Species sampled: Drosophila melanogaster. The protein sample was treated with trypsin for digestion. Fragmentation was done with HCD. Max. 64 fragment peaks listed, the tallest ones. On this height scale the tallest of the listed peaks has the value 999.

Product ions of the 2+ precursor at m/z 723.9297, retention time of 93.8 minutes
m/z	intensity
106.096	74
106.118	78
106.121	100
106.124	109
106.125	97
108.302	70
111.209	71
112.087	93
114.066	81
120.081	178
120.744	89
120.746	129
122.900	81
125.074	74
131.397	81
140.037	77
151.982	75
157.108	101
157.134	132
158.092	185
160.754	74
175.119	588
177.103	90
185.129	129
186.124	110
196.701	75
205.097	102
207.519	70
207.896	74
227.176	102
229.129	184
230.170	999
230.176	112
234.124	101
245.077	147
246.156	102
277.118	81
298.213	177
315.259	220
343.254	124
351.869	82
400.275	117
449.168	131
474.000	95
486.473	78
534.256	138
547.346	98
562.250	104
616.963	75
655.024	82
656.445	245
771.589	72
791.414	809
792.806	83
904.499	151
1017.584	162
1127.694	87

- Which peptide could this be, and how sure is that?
  (+229.16)-IGFEDILAIAR (almost certain, 99%)

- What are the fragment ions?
  imm. R-NH3 at 112.087; imm. F at 120.081; y1-H2O at 157.108; y1-NH3 at 158.092; y1 at 175.119; y2-NH3 at 229.129; whole tag at 230.170; y2 at 246.156; internal ILA at 298.213; a1 at 315.259; b1 at 343.254; b2 at 400.275; internal GFED at 449.168; b3 at 547.346; y6 at 656.445; b5 at 791.414; b6 at 904.499; b7 at 1017.584

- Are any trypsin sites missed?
  No.

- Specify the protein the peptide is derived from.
  Large ribosomal subunit protein uL11 (RpL12, Q4V5X9), residues 246 to 256.